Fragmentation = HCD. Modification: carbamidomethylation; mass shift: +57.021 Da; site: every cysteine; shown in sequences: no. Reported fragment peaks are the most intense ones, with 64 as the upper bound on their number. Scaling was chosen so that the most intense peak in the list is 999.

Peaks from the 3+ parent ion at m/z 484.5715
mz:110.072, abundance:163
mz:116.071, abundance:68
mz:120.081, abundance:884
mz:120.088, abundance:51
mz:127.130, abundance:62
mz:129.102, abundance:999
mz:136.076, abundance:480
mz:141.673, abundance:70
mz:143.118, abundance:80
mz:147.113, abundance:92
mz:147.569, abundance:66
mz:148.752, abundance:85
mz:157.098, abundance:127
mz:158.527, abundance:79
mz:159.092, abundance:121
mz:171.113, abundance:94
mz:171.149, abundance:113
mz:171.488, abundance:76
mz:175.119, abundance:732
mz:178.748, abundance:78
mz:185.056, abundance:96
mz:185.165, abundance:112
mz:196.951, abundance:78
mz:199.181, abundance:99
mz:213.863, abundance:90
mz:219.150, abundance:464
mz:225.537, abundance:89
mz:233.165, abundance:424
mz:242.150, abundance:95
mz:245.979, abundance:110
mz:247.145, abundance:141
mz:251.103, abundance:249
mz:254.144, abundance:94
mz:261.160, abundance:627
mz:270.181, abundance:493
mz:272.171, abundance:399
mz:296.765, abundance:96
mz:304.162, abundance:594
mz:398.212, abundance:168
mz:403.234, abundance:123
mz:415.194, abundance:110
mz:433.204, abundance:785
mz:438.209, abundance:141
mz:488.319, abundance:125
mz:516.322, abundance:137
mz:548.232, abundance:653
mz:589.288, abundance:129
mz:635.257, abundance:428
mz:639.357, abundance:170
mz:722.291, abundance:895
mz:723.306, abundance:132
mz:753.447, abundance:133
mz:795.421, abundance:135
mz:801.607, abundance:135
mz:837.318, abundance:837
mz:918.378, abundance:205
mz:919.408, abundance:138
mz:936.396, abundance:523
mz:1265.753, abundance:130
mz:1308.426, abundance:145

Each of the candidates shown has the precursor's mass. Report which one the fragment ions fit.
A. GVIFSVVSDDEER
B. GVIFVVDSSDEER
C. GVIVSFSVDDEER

Choose B, GVIFVVDSSDEER. Matching b and y ions: 6 for A, 11 for B and 6 for C.

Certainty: 99%
Interpreted peaks:
* 129.10 = a2
* 722.29 = y6
* 120.08 = immonium F
* 837.32 = y7
* 433.20 = y3
* 175.12 = y1
* 548.23 = y4
* 261.16 = internal IF
* 304.16 = y2
* 936.40 = y8
* 270.18 = b3
* 219.15 = internal FV-CO
* 635.26 = y5
* 233.17 = internal IF-CO
* 918.38 = y8-H2O
* 247.15 = internal FV
* 516.32 = b5
* 157.10 = b2
* 415.19 = y3-H2O